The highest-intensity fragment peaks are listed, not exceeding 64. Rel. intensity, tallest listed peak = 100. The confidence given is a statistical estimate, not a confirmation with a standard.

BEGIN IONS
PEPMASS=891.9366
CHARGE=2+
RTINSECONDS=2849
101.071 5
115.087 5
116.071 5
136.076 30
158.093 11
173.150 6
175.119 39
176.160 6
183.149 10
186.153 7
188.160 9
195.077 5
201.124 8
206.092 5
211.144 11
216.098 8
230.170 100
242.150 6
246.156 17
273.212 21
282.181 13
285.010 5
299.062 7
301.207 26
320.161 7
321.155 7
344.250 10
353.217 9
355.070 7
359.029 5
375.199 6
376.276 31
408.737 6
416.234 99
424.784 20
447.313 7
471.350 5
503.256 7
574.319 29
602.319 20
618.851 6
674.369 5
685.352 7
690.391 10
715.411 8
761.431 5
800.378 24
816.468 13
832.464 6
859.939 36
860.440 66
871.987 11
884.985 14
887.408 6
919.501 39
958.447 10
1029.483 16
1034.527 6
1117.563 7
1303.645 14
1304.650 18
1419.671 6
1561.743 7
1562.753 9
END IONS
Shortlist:
1. (tmt)-ADWM(ox)DSAAPLAAYR (very strong)
PTMs: a TMT 6/10/11-plex tag on the N-terminus and oxidation on M4 | Chemical formula: C76[13C]4H120N19[15N]O24S | Protein match: Peroxisomal acyl-coenzyme A oxidase 3 (Acox3, Q9EPL9) | Residues: 506-519 | Order taken from the database: P9-Y13
Annotation: 136.076 [immonium Y]; 158.093 [y1-17]; 175.119 [y1]; 230.170 [whole tag]; 273.212 [a1]; 282.181 [APL internal]; 301.207 [b1]; 321.155 [y2-17]; 353.217 [AAPL internal]; 416.234 [b2]; 574.319 [a3]; 602.319 [b3]; 685.352 [b4-64]; 690.391 [y6]; 761.431 [y7]; 800.378 [b5-64]; 832.464 [y8]; 859.939 [p-64^2]; 860.440 [p-64^2 isotope]; 887.408 [b6-64]; 919.501 [y9]; 958.447 [b7-64]; 1029.483 [b8-64]; 1034.527 [y10]; 1117.563 [y11-64]; 1303.645 [y12-64]; 1304.650 [y12-64 isotope]

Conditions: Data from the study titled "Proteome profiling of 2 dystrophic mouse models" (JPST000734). The sample derives from Mus musculus. Protein cleavage by trypsin. Fragmentation by HCD; spectra measured on Q Exactive.